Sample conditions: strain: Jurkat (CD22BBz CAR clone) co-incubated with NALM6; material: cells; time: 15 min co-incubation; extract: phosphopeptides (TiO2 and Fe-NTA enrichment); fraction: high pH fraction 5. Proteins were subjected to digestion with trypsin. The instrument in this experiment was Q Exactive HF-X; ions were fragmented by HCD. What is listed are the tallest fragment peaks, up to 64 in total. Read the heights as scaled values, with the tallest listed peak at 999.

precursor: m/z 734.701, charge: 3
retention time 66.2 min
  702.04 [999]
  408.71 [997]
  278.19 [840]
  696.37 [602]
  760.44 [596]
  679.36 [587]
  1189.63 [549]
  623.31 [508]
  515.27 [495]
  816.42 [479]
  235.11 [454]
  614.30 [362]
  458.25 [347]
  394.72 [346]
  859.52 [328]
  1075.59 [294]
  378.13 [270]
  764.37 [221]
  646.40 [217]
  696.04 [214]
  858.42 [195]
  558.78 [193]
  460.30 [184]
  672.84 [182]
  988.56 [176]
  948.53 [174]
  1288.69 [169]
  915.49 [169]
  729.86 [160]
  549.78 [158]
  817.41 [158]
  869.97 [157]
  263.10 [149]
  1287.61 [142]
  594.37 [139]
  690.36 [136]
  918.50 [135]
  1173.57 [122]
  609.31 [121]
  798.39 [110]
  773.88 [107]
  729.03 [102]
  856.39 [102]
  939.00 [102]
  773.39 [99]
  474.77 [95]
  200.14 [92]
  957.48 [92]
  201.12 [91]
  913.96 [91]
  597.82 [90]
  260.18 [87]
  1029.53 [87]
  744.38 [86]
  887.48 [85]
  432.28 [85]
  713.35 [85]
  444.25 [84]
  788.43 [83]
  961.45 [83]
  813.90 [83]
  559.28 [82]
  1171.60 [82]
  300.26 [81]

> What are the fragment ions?
y2 +PR(+6)	278.19
y6	744.38
y7 +N	858.42
y8 +V	957.48
y10 +SE	1173.57
y11 +N	1287.61
b2 +R(+6)P	260.18
b6	679.36
b7 +H	816.42
b7++	408.71
b8 +V	915.49
b8++	458.25
b9 +N	1029.53
b9++	515.27
b10++ +S	558.78
b11++ +E	623.31
b12++ +V	672.84
b13++ +N	729.86
b14++ +S	773.39
y4-H3PO4	460.30
y6-H3PO4	646.40
y7-H3PO4	760.44
y8-H3PO4	859.52
y9-H3PO4	988.56
y10-H3PO4	1075.59
y11-H3PO4	1189.63
y12-H3PO4	1288.69
b10-H2O++	549.78
b11-H2O++	614.30
b14-H2O++	764.37
b15-H2O++	813.90
b17-H3PO4++	913.96
precursor-H3PO4+++	702.04
precursor-NH3+++	729.03
SF internal	235.11

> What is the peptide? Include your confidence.
R(+6)PGQSFHVNSEVNSVLS(ph)PR(+6), strong, 95%